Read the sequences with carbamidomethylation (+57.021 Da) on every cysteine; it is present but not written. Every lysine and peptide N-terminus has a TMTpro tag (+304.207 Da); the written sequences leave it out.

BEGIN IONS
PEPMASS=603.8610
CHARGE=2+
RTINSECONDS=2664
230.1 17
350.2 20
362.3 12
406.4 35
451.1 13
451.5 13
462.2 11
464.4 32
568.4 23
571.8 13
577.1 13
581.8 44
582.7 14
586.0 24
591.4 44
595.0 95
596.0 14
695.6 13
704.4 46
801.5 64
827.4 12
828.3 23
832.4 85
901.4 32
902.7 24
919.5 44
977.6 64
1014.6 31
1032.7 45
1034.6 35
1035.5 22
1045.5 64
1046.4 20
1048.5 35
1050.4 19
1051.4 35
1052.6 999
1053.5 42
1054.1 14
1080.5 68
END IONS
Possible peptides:
#1 TGQLQSIR - firm, 99%
Chemical formula: C45[13C]7H92N14[15N]2O16; Theoretical neutral mass: 1205.7053 Da; Cleavages seen: 6 of 7; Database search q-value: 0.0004; Protein match: Beta-crystallin A2 (Cryba2, Q9JJV1); Location: 186-193; Organism: Mus musculus; Observed mass: 1205.707 Da; Specificity: one end was not made by the enzyme; Order taken from the database: G2-Q3
What each peak is: b1 406.4; b3 591.4; parent-18^2+ 595.0; b4 704.4; y7 801.5; b5 832.4; b6 919.5; b7-18 1014.6; b7 1032.7

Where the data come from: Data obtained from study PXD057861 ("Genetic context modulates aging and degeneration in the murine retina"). Organism(s): Mus musculus. Proteomics part of a multi-omics study of retinal aging across nine genetically diverse mouse strains (C57BL/6J, 129S1/SvImJ, NZO/HlLtJ, WSB/EiJ, CAST/EiJ, PWK/PhJ, NOD/ShiLtJ, A/J, BALB/cJ) at 4, 12 and 18+ months in both sexes. Retinal samples were randomized into TMTpro 16-plex multiplexes with a pooled carrier channel, so each run mixes strains and ages. The sample: material: retina; mixed conditions: nine mouse strains at 4, 12 and 18 months, both sexes, plus pooled carrier channel. Protease used: trypsin. Data were collected with CID fragmentation on Orbitrap Eclipse. Fragment masses are of low resolution, good to about 0.5 m/z.